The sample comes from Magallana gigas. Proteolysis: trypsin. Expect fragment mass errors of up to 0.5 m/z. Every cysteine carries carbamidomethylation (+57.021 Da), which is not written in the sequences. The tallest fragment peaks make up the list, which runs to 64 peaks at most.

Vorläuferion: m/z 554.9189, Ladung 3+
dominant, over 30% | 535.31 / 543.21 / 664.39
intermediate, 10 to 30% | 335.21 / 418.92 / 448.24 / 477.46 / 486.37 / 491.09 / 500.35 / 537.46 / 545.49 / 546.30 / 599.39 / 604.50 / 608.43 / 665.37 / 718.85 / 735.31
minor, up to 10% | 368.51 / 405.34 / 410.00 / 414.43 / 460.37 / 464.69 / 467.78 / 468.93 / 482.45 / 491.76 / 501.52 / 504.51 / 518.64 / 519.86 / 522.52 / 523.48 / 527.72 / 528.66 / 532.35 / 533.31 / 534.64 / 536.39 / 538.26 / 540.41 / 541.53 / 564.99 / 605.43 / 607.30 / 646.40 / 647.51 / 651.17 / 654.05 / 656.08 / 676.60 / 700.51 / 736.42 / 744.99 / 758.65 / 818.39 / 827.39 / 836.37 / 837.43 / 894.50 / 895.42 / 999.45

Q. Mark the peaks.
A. 335.21 -> y(2)+, 418.92 -> b(7)++, 448.24 -> y(3)+, 460.37 -> b(4)+, 464.69 -> y(7)++, 500.35 -> b(8)++, 535.31 -> y(4)+, 536.39 -> y(4)+ isotope, 599.39 -> b(10)-H2O++, 607.30 -> b(5)+, 608.43 -> b(10)++, 664.39 -> y(5)+, 665.37 -> y(5)+ isotope, 735.31 -> b(6)+, 736.42 -> b(6)+ isotope, 744.99 -> b(12)++, 818.39 -> b(7)-H2O+, 827.39 -> y(6)+, 836.37 -> b(7)+, 837.43 -> b(7)+ isotope, 999.45 -> b(8)+

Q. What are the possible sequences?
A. KSDEFQTYESLCR (99%)

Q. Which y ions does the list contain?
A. y2, y3, y4, y5, y6 and y7.

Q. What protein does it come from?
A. procollagen-proline 4-dioxygenase (A0A8W8ILA0), residues 359 to 371 (shared; other genes: 3).

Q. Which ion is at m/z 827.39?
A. Assignment for m/z 827.39: y(6)+, i.e. the last 6 residues (YESLCR), charge 1+.